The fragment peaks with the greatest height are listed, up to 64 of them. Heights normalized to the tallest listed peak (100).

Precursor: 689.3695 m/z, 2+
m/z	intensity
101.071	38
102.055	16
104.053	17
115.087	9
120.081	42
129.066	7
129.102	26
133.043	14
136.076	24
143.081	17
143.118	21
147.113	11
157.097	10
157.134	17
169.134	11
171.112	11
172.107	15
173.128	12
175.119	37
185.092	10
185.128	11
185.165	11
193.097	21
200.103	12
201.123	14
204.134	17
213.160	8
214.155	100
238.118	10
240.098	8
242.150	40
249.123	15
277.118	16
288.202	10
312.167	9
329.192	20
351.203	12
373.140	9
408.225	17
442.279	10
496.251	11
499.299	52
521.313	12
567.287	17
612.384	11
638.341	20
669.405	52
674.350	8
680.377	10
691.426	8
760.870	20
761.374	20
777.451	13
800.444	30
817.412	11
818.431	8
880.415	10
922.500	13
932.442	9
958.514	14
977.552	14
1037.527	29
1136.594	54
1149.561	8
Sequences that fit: {"(cam)-AIVDTYQLEIR": 0.75, "another sequence or form": 0.25}
Measured neutral mass: 1376.724 Da
Fragment annotation:
mz,ion
101.071,a1
102.055,imm(E)
129.066,b1
136.076,imm(Y)
175.119,y1
214.155,a2
242.150,b2
288.202,y2
922.500,y7
1037.527,y8
1136.594,y9

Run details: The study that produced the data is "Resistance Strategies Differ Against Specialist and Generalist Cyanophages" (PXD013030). Sample details: organism: Synechococcus; treatment: uninfected. Enzyme: trypsin. The spectra come from Q Exactive, and fragmentation was by HCD.